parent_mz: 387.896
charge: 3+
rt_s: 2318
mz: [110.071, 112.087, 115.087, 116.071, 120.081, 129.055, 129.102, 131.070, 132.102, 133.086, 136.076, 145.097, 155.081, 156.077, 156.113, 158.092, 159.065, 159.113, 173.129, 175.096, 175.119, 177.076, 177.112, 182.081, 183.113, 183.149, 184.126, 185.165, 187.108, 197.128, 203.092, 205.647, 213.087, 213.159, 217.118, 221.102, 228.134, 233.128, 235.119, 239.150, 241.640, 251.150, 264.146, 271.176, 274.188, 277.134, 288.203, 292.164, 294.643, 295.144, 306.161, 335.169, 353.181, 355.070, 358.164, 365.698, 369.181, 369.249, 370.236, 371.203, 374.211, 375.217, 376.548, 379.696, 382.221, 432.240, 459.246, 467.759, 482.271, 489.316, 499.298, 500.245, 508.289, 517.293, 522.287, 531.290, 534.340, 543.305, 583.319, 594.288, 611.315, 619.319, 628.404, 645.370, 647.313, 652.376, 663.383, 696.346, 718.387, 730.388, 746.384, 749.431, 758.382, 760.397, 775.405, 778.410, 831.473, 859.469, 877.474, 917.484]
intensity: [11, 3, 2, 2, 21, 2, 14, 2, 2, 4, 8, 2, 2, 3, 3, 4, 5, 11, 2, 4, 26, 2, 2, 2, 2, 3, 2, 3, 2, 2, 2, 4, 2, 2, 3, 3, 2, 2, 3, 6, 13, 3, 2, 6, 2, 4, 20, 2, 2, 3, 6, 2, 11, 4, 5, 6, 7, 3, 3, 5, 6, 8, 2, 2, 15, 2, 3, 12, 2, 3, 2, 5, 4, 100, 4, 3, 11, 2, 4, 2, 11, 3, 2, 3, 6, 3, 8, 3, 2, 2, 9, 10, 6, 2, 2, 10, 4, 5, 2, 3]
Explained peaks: R-NH3 immonium at 112.087 | F immonium at 120.081 | y1-NH3+ at 158.092 | y1+ at 175.119 | b3-NH3++ at 184.126 | VI-CO internal at 185.165 | VI internal at 213.159 | b4-NH3++ at 241.640 | y2-NH3+ at 271.176 | y2+ at 288.203 | b5-NH3++ at 306.161 | VRD internal at 371.203 | b6-NH3++ at 379.696 | prec-NH3+++ at 382.221 | y7-NH3++ at 459.246 | y7++ at 467.759 | b4-NH3+ at 482.271 | b4+ at 499.298 | VRDE internal at 500.245 | y8-H2O++ at 508.289 | y8++ at 517.293 | y4+ at 534.340 | b5-NH3+ at 611.315 | y5-H2O+ at 645.370 | y5+ at 663.383 | b6-NH3+ at 758.382 | y6-H2O+ at 760.397 | b6+ at 775.405 | y6+ at 778.410 | y7-NH3+ at 917.484
Top candidate: KVRDEFVIR
Estimated confidence: firm, 99%
Modified residues: none
Monoisotopic mass: 1160.6666 Da
Bond coverage: 8 of 8
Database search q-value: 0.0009
Protein match: Sulfotransferase 2A1 (SULT2A1, Q06520)
Protein positions: 25-33
Taxon: Homo sapiens
Order taken from the database: none

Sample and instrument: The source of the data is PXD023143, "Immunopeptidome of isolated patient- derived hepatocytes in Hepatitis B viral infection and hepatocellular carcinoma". organism=Homo sapiens. Conditions of this sample: extract: HLA-I bound peptides (immunoprecipitation). No protease was used to prepare these peptides. Instrument used: Orbitrap Fusion Lumos. Fragmentation used: HCD.